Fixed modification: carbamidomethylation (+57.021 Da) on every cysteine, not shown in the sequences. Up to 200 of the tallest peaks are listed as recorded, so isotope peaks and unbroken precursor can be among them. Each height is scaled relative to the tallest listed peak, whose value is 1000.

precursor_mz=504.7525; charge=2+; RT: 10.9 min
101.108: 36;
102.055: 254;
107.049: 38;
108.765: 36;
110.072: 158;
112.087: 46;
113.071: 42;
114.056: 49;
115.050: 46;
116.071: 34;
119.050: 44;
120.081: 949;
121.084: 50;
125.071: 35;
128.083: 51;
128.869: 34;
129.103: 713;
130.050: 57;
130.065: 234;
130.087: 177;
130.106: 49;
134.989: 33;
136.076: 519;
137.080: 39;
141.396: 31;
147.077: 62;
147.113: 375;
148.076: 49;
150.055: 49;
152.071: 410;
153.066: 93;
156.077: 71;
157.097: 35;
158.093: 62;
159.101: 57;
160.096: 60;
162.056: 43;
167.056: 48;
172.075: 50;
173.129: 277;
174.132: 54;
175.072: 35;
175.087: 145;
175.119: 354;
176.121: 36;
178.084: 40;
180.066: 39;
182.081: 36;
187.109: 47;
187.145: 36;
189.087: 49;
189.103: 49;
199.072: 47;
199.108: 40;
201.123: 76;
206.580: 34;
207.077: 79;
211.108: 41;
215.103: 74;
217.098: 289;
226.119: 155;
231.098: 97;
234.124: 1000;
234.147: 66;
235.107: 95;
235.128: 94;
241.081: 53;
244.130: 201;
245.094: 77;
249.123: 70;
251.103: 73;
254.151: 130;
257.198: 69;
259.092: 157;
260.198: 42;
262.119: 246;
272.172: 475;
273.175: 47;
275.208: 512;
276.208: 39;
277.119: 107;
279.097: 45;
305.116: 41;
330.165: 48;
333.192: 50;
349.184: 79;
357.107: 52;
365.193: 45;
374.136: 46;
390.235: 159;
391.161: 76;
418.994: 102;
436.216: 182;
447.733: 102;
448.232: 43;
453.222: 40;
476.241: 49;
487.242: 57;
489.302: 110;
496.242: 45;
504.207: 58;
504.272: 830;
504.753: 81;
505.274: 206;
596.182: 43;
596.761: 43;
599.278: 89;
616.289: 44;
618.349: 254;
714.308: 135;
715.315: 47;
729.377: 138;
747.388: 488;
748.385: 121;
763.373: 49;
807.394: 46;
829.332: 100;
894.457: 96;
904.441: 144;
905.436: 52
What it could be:
1) NFEEVDKK [confident, 99%]
Mass error: -1.9 ppm; Bonds covered: 7 of 7; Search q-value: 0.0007; Measured neutral mass: 1007.490 Da; Residues the ladder does not order: none
Matched peaks: 101.108 imm. K, 102.055 imm. E, 120.081 imm. F, 121.084 imm. F 13C, 129.103 y1-H2O, 130.087 y1-NH3, 147.113 y1, 234.124 a2, 235.128 a2 13C, 245.094 b2-NH3, 257.198 y2-H2O, 262.119 b2, 275.208 y2, 276.208 y2 13C, 365.193 y6-H2O^2, 374.136 b3-NH3, 390.235 y3, 391.161 b3, 447.733 y7^2, 448.232 y7^2 13C, 489.302 y4, 496.242 prec-NH3^2, 504.753 prec^2, 618.349 y5, 729.377 y6-H2O, 747.388 y6, 748.385 y6 13C, 894.457 y7

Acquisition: The sample was digested using trypsin. Tandem mass spectra were obtained on Q Exactive HF by means of HCD fragmentation.